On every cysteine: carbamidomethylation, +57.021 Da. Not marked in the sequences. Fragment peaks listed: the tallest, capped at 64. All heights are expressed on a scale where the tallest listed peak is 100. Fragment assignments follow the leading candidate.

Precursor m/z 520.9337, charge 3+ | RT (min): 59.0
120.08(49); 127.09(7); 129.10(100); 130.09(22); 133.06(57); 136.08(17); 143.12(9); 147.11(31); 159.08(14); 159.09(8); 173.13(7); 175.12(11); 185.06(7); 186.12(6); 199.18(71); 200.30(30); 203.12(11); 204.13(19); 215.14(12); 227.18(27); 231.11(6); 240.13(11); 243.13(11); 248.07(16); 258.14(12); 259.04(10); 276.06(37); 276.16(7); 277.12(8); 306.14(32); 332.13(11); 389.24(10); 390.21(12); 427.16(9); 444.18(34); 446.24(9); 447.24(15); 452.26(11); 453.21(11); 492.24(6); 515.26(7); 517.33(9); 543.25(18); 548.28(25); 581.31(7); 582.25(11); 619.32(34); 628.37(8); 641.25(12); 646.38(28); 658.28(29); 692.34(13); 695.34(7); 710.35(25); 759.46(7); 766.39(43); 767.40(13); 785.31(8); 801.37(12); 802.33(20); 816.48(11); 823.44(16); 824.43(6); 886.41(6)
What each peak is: 147.11 = y1, 276.16 = y2, 389.24 = y3, 517.33 = y4, 646.38 = y5, 759.46 = y6, 816.48 = y7, 452.26 = y8(2+), 444.18 = b3, 543.25 = b4, 658.28 = b5, 802.33 = b7, 129.10 = y1-H2O, 130.09 = y1-NH3, 258.14 = y2-H2O, 628.37 = y5-H2O, 427.16 = b3-NH3, 641.25 = b5-NH3, 785.31 = b7-NH3, 515.26 = prec-NH3(3+)
First choice: [Carbamyl]-REDVDSGLEKLEK - good
Mods: carbamylation on the N-terminus; Molecular formula: C64H109N19O26; Theoretical neutral mass: 1559.7791 Da; Intensity explained: 34%; Cleavages seen: 10 of 12; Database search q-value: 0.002; Precursor neutral mass: 1559.779 Da; Order taken from the database: R1-D3

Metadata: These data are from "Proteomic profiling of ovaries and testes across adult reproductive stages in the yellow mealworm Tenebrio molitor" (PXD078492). Organism of origin: Tenebrio molitor. Sample details: material: ovary; time: 1 days post-eclosion. Protease: trypsin. Peptides were fragmented with HCD and the spectra were recorded on Q Exactive HF.